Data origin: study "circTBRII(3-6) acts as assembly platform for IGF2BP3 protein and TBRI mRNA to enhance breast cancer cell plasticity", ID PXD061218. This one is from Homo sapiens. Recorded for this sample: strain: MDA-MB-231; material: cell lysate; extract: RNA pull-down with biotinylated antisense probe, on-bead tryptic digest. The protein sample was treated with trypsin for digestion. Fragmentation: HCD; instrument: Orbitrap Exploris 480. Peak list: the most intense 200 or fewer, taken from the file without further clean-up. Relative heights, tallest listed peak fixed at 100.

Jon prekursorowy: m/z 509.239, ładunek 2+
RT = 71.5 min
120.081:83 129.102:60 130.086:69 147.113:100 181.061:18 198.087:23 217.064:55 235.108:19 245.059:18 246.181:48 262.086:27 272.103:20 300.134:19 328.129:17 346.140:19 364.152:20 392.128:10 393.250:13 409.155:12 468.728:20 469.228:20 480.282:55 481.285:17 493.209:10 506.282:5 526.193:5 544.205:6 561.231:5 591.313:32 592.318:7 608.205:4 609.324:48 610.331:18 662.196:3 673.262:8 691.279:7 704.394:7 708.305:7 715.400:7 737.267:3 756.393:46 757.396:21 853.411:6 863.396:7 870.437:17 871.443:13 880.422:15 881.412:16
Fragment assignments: 120.081 is immonium F; 129.102 is y1-H2O; 130.086 is y1-NH3; 147.113 is y1; 198.087 is b2-CH4SO; 235.108 is SF internal; 245.059 is b2-NH3; 246.181 is y2; 262.086 is b2; 346.140 is FES-H2O internal; 364.152 is FES internal; 392.128 is b3-NH3; 393.250 is y3; 409.155 is b3; 480.282 is y4; 481.285 is y4 iso1; 561.231 is b5-CH4SO; 591.313 is y5-H2O; 592.318 is y5-H2O iso1; 608.205 is b5-NH3; 609.324 is y5; 610.331 is y5 iso1; 756.393 is y6; 757.396 is y6 iso1; 853.411 is y7-NH3; 870.437 is y7; 871.443 is y7 iso1
Possible identities:
#1 M(+15.99)NFESFVK	99%
Modified residues: oxidation on M1
Molecular formula: C46H68N10O14S
Calculated monoisotopic mass: 1016.4637 Da
Matched intensity: 74%
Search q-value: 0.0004
Protein match: DNA mismatch repair protein Msh2 (MSH2, P43246)
Observed mass: 1016.463 Da
Order not shown by the fragments: none